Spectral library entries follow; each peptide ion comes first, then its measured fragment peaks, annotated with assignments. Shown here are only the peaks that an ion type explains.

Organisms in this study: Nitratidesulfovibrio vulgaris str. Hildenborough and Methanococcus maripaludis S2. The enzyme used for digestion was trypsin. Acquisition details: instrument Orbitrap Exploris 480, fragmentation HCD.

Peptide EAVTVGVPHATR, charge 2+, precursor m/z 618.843
102.055|6 a1
110.072|5 imm H
173.093|9 a2
173.129|7 int VT-CO
175.120|20 y1
183.077|12 b2-H2O
201.088|29 b2
201.124|13 int VT
254.151|6 int GVP
258.147|4 int TVG
282.148|5 b3-H2O
300.158|10 b3
383.194|28 b4-H2O
401.205|10 b4
469.270|5 y9(2+)
482.262|7 b5-H2O
518.803|6 y10(2+)
539.284|12 b6-H2O
557.299|6 b6
581.318|84 y5
680.386|9 y6
737.408|100 y7
836.477|34 y8
937.527|61 y9
1036.595|7 y10
Confidence: 99%

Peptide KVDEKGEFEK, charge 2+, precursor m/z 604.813
101.108|8 a1
120.081|5 imm F
129.102|100 y1-H2O
130.087|15 y1-NH3
147.113|30 y1
210.161|3 b2-H2O
211.144|3 b2-NH3
215.103|3 int VD
228.171|8 b2
258.145|15 y2-H2O
276.156|14 y2
326.170|3 b3-NH3
343.199|11 b3
423.226|12 y3
472.242|5 b4
491.231|10 y8(2+)
531.760|5 b9(2+)
540.765|16 y9(2+)
552.271|3 y4
591.279|5 y5-H2O
595.809|20 prec-H2O(2+)
596.301|44 prec-NH3(2+)
600.336|9 b5
609.289|22 y5
737.384|17 y6
786.403|9 b7
848.418|4 y7-H2O
866.428|21 y7
933.471|10 b8
963.439|6 y8-H2O
964.425|3 y8-NH3
981.455|81 y8
1044.506|3 b9-H2O
1062.512|25 b9
1080.523|51 y9
Confidence: 99%